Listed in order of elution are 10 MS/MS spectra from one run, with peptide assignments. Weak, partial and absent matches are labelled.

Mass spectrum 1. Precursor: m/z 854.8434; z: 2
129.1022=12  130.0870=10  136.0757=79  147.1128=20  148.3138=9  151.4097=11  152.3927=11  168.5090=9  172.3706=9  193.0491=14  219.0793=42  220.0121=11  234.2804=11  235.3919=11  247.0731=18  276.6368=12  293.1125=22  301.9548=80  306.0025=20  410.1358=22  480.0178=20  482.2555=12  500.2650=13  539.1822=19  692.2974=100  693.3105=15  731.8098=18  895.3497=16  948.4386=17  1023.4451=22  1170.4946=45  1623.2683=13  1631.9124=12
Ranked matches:
- DMYEFKEDC[+57.0215]NTEK 99%
Modifications: carbamidomethylation on C9; Molecular formula: C71H105N17O28S2; Explained intensity: 46%; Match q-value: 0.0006
Fragment ions:
y1 147.1128
y7 895.3497
y8 1023.4451
y9 1170.4946
y11++ 731.8098
b2 247.0731
b3 410.1358
b4 539.1822
y1-H2O 129.1022
y1-NH3 130.0870
a2 219.0793
internal YE 293.1125
immonium Y 136.0757

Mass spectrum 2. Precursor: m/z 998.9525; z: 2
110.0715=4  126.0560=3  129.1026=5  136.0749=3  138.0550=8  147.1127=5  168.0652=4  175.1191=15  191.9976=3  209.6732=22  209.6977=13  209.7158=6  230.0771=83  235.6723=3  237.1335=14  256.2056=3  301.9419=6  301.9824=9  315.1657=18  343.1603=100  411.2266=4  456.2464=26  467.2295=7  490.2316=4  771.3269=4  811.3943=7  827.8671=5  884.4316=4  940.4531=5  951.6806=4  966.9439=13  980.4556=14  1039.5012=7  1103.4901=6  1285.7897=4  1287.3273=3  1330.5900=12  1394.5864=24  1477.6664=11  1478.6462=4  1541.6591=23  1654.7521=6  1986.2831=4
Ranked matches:
- DNILFGSM[+15.9949]YESEKYER 99%
Modifications: oxidation on M8; Molecular formula: C87H129N21O31S; Explained intensity: 68%; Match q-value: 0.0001
Fragment ions:
y1 175.1191
y3 467.2295
y6 811.3943
y7 940.4531
y8 1103.4901
y11 1394.5864
y12 1541.6591
y12++ 771.3269
y13 1654.7521
y13++ 827.8671
y14++ 884.4316
b2 230.0771
b3 343.1603
b4 456.2464
y11-CH4SO 1330.5900
y12-CH4SO 1477.6664
a3 315.1657
immonium Y 136.0749

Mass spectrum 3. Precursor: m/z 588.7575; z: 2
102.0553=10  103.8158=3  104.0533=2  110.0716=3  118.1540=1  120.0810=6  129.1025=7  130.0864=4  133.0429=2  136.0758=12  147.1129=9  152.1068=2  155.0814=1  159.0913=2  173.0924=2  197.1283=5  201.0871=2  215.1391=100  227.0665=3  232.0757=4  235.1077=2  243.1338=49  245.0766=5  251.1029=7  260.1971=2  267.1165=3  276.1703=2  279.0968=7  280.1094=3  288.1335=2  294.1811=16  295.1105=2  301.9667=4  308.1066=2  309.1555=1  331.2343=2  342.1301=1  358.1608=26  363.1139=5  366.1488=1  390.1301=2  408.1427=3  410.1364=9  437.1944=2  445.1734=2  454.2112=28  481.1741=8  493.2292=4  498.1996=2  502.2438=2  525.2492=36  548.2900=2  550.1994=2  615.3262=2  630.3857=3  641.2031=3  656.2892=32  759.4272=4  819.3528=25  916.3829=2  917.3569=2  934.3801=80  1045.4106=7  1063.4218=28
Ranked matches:
- LEDYMAC[+57.0215]FK 99%
Modifications: carbamidomethylation on C7; Molecular formula: C52H77N11O16S2; Explained intensity: 90%; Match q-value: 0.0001
Fragment ions:
y1 147.1129
y2 294.1811
y3 454.2112
y4 525.2492
y5 656.2892
y6 819.3528
y7 934.3801
y8 1063.4218
b2 243.1338
b3 358.1608
y1-H2O 129.1025
y1-NH3 130.0864
y2-H2O 276.1703
y7-NH3 917.3569
y8-H2O 1045.4106
a2 215.1391
internal ED-H2O 227.0665
internal AC[+57.0215] 232.0757
internal ED 245.0766
internal DY-CO 251.1029
internal YM-CO 267.1165
internal DY 279.0968
internal C[+57.0215]F-CO 280.1094
internal YM 295.1105
internal C[+57.0215]F 308.1066
internal MAC[+57.0215] 363.1139
internal YMA 366.1488
internal EDY-H2O 390.1301
internal EDY 408.1427
internal DYM 410.1364
internal DYMA 481.1741
immonium E 102.0553
immonium M 104.0533
immonium F 120.0810
immonium C(cam) 133.0429
immonium Y 136.0758

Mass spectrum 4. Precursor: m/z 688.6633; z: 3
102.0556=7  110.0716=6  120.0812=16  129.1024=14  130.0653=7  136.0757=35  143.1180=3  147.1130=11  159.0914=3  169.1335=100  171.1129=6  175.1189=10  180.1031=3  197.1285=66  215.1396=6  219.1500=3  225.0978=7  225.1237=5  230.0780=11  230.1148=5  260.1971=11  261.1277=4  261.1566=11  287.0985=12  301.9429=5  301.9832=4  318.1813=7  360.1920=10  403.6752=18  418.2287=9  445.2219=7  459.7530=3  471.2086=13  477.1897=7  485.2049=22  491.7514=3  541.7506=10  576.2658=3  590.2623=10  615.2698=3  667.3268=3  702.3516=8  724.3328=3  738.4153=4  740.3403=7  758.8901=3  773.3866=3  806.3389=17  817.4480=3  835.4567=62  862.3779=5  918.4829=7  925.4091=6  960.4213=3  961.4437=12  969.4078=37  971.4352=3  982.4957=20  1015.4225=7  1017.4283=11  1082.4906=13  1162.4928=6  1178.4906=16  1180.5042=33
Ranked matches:
- SHDHITDYIM[+15.9949]PTTFELK 99%
Modifications: oxidation on M10; Molecular formula: C92H138N22O30S; Explained intensity: 55%; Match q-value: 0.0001
Fragment ions:
y1 147.1130
y2 260.1971
y6 738.4153
y7 835.4567
y7++ 418.2287
y8 982.4957
y8++ 491.7514
b2 225.0978
b4 477.1897
b5 590.2623
b7 806.3389
b7++ 403.6752
b8 969.4078
b8++ 485.2049
b9 1082.4906
b9++ 541.7506
b10++ 615.2698
y1-H2O 129.1024
y7-H2O 817.4480
y8-CH4SO++ 459.7530
p-CH4SO+++ 667.3268
internal IT-H2O 197.1285
internal IT 215.1396
internal IM[+15.9949] 261.1277
internal PTTFE 576.2658
immonium E 102.0556
immonium H 110.0716
immonium F 120.0812
immonium Y 136.0757

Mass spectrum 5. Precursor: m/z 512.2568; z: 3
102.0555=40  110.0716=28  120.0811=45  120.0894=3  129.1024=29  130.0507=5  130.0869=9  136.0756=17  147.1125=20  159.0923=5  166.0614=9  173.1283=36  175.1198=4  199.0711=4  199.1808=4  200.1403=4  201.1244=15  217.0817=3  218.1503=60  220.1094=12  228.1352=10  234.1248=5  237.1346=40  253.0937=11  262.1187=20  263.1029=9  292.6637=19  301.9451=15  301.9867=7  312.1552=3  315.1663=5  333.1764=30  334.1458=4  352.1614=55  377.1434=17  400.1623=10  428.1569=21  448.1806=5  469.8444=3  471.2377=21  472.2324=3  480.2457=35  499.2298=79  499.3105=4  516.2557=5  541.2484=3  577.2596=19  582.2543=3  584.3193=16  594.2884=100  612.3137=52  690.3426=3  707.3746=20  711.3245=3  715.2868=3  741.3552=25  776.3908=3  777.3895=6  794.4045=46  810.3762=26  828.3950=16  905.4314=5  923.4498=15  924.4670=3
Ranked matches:
- VHDFIESLNFDAK 99%
Modifications: none; Molecular formula: C70H103N17O22; Explained intensity: 83%; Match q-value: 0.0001
Fragment ions:
y1 147.1125
y2 218.1503
y3 333.1764
y4 480.2457
y5 594.2884
y6 707.3746
y7 794.4045
y8 923.4498
b2 237.1346
b3 352.1614
b4 499.2298
b5 612.3137
b6 741.3552
b7 828.3950
b8++ 471.2377
y1-H2O 129.1024
y1-NH3 130.0869
y2-H2O 200.1403
y2-NH3 201.1244
y3-H2O 315.1663
y5-NH3 577.2596
y6-NH3 690.3426
y7-H2O 776.3908
y8-H2O 905.4314
b7-H2O 810.3762
a5 584.3193
internal ES-H2O 199.0711
internal ES 217.0817
internal LN 228.1352
internal NF-CO 234.1248
internal HD 253.0937
internal NF 262.1187
internal DF 263.1029
internal NFD 377.1434
internal HDF 400.1623
internal NFDA 448.1806
immonium E 102.0555
immonium H 110.0716
immonium F 120.0811

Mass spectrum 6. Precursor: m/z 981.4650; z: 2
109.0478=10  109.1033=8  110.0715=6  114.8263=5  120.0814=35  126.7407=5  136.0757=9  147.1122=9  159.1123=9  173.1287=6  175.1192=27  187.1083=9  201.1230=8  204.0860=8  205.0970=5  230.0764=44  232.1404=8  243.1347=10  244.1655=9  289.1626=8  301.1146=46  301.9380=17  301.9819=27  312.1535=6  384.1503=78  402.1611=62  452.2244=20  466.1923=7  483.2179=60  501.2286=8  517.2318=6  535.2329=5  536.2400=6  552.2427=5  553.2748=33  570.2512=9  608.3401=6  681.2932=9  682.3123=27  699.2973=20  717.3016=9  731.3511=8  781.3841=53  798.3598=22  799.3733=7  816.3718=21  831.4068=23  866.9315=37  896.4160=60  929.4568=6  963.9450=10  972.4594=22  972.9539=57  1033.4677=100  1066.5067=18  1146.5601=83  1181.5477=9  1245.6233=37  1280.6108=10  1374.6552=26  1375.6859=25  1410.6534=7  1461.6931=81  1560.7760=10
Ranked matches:
- NDATVSEVLHDVETYNR 99%
Modifications: none; Molecular formula: C82H128N24O32; Explained intensity: 83%; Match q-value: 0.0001
Fragment ions:
y1 175.1192
y2 289.1626
y3 452.2244
y4 553.2748
y5 682.3123
y6 781.3841
y7 896.4160
y8 1033.4677
y8++ 517.2318
y9 1146.5601
y10 1245.6233
y11 1374.6552
y12 1461.6931
y12++ 731.3511
y13 1560.7760
y14++ 831.4068
y15++ 866.9315
b2 230.0764
b3 301.1146
b4 402.1611
b5 501.2286
b7 717.3016
b8 816.3718
b9 929.4568
b10 1066.5067
b11 1181.5477
b12 1280.6108
y4-NH3 536.2400
b4-H2O 384.1503
b5-H2O 483.2179
b6-H2O 570.2512
b7-H2O 699.2973
b8-H2O 798.3598
p-H2O++ 972.4594
p-NH3++ 972.9539
internal VS-CO 159.1123
internal TV-CO 173.1287
internal VS 187.1083
internal TV 201.1230
immonium H 110.0715
immonium Y 136.0757

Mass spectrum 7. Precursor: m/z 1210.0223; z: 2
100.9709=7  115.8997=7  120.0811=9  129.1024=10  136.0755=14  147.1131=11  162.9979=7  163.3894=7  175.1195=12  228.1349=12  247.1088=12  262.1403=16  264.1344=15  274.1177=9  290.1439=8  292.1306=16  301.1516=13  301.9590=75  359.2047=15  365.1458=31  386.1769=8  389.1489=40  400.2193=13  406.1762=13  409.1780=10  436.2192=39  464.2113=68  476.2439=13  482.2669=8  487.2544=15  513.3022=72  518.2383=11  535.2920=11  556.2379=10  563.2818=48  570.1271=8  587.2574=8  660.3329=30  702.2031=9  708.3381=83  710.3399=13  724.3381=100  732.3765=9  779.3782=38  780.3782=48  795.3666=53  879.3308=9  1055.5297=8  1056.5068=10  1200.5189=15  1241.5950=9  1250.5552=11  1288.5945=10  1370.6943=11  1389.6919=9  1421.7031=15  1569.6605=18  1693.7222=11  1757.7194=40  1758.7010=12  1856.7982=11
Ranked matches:
- YSNVVVGMNDTM[+15.9949]ENLMESVDR 50%
- YSNVVVGMNDTMENLM[+15.9949]ESVDR 35%
Fragment ions (top candidate):
y1 175.1195
y2 290.1439
y4 476.2439
y13 1569.6605
y15 1757.7194
y16 1856.7982
b3 365.1458
b4 464.2113
b5 563.2818
y15-CH4SO 1693.7222
a4 436.2192
a5 535.2920
internal SNV 301.1516
internal SNVV 400.2193
immonium Y 136.0755

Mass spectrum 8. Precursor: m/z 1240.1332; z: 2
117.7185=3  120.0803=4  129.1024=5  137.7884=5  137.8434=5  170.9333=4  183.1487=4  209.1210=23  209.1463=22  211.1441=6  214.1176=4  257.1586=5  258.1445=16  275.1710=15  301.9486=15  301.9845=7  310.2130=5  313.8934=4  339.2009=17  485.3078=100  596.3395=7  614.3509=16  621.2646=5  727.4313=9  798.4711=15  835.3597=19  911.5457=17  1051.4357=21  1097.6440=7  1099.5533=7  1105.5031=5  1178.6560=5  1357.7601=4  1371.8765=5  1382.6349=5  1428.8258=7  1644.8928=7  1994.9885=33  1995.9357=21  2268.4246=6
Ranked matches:
- GDRYEVDTDAFLSVLALEPIQK 90%
Modifications: none; Molecular formula: C111H175N27O37; Explained intensity: 70%; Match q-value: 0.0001
Fragment ions:
y2 275.1710
y4 485.3078
y5 614.3509
y6 727.4313
y7 798.4711
y8 911.5457
y10 1097.6440
y13 1428.8258
y15 1644.8928
b5 621.2646
b7 835.3597
b9 1051.4357
b12 1382.6349
b18 1994.9885
y1-H2O 129.1024
y2-H2O 257.1586
y2-NH3 258.1445
y5-H2O 596.3395
internal PI-CO 183.1487
internal PI 211.1441
internal PIQ 339.2009
immonium F 120.0803

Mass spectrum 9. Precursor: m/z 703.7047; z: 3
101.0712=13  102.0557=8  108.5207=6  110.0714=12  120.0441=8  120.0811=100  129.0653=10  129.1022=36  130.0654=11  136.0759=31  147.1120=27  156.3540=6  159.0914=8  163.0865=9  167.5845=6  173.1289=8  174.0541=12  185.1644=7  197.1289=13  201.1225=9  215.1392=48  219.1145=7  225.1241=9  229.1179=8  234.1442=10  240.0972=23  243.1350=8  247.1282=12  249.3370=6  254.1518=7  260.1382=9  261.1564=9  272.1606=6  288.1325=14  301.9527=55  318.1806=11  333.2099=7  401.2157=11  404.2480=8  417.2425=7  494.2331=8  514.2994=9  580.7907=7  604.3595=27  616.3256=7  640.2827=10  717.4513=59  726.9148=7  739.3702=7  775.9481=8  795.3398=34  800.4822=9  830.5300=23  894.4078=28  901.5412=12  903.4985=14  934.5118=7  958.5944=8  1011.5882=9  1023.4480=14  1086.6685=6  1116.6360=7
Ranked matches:
- VHNWEEVEQQILSLAVSK 99%
Modifications: none; Molecular formula: C94H149N25O30; Explained intensity: 36%; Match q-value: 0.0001
Fragment ions:
y1 147.1120
y2 234.1442
y3 333.2099
y4 404.2480
y6 604.3595
y7 717.4513
y8 830.5300
y9 958.5944
b6 795.3398
b7 894.4078
b8 1023.4480
b10++ 640.2827
y1-H2O 129.1022
internal SLA 272.1606
immonium Q 101.0712
immonium E 102.0557
immonium H 110.0714
immonium W 159.0914

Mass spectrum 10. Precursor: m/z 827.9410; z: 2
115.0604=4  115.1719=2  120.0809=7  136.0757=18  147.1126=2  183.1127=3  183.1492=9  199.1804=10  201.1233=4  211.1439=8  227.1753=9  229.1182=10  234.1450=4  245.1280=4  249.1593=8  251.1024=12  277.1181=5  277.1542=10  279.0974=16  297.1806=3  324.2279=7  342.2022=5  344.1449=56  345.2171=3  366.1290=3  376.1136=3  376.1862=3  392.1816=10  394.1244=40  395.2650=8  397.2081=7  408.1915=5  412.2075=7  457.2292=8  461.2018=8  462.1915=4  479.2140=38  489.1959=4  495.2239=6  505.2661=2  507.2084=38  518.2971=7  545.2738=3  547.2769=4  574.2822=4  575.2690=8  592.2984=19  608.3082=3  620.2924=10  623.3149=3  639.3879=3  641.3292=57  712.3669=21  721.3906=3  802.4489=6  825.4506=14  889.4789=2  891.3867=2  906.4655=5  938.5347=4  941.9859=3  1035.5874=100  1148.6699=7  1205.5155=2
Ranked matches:
- LDDYLPILAPFYSK 99%
Modifications: none; Molecular formula: C81H119N15O22; Explained intensity: 85%; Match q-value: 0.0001
Fragment ions:
y1 147.1126
y2 234.1450
y3 397.2081
y5 641.3292
y6 712.3669
y7 825.4506
y8 938.5347
y9 1035.5874
y9++ 518.2971
y10 1148.6699
b2 229.1182
b3 344.1449
b4 507.2084
b5 620.2924
y5-H2O 623.3149
b4-H2O 489.1959
a2 201.1233
a4 479.2140
a5 592.2984
internal LP-CO 183.1492
internal IL-CO 199.1804
internal LP 211.1439
internal IL 227.1753
internal PF 245.1280
internal YL-CO 249.1593
internal YS 251.1024
internal YL 277.1542
internal DY 279.0974
internal LPI 324.2279
internal DYL 392.1816
internal DDY 394.1244
internal PILA 395.2650
internal PFY 408.1915
internal PFYS 495.2239
internal PILAPF 639.3879
immonium F 120.0809
immonium Y 136.0757

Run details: Material from Arabidopsis thaliana was analysed. Sample conditions: strain: Columbia-0; genotype: wild type. Peptides were generated by digestion with trypsin. MS2 spectra: HCD, acquired on Q Exactive HF.